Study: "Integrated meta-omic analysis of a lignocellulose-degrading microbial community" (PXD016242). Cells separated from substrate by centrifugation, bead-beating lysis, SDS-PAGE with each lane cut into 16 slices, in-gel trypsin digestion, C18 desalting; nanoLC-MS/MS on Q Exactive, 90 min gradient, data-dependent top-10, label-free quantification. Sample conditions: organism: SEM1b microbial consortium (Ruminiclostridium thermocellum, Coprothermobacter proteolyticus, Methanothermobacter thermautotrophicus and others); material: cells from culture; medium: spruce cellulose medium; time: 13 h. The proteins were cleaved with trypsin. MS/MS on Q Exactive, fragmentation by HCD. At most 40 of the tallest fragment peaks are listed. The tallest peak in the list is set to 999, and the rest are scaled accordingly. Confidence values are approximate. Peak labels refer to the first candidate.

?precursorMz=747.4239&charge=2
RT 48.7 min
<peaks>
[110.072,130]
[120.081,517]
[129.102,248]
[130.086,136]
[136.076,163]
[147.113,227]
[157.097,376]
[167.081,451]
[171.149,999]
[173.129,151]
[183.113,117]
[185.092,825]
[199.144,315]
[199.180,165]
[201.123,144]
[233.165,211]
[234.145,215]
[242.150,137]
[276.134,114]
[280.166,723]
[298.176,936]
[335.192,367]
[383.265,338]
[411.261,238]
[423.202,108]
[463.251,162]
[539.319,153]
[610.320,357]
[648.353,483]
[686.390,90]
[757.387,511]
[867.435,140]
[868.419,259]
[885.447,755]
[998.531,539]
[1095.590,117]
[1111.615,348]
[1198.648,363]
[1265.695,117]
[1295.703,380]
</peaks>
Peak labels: y1 = 147.11, y2 = 234.15, y3 = 335.19, y4 = 463.25, y5 = 610.32, y6 = 757.39, y7 = 885.45, y8 = 998.53, y9 = 1111.62, y10 = 1198.65, y11 = 1295.70, y11²⁺ = 648.35, b2 = 199.14, y1-H2O = 129.10, y1-NH3 = 130.09, y7-H2O = 867.44, y7-NH3 = 868.42, a2 = 171.15, int(PS-CO) = 157.10, int(PS-H2O) = 167.08, int(SL-CO) = 173.13, int(SL-H2O) = 183.11, int(PS) = 185.09, int(SL) = 201.12, int(IQ) = 242.15, int(QF) = 276.13, int(PSL-H2O) = 280.17, int(PSL) = 298.18, int(PSLI) = 411.26, int(QFF) = 423.20, int(PSLIQ) = 539.32, int(PSLIQF) = 686.39, F immonium = 120.08
Ranking:
  VVPSLIQFFQTSK: 0.99
Molecular formula: C71H112N16O19 | Calculated monoisotopic mass: 1492.8290 Da | Precursor mass error: +2.9 ppm | Matched intensity: 91% | Bond coverage: 11 of 12 | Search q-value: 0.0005 | Species: Coprothermobacter proteolyticus | Stretches of unproven order: none